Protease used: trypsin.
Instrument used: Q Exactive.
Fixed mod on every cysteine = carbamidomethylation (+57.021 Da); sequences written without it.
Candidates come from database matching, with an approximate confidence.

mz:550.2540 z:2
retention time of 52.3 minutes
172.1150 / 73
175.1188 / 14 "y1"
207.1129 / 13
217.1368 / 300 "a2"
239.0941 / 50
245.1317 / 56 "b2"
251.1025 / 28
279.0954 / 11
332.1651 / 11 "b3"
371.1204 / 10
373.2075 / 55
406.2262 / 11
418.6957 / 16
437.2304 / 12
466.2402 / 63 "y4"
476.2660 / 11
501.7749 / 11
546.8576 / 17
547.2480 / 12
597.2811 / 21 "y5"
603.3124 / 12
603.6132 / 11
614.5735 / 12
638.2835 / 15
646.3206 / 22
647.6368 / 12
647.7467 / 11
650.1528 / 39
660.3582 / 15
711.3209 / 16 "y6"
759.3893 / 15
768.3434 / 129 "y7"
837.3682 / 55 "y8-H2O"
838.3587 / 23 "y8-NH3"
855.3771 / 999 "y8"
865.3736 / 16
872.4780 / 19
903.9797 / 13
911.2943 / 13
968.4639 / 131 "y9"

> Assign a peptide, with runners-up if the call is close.
MLSGNMSGFR
Assignment confidence: 0.99
Alternative assignments: none

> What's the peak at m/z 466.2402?
m/z 466.2402 is assigned as y4, that is, the last 4 residues (SGFR), charge 1+.

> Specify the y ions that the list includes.
y1, y4, y5, y6, y7, y8 and y9.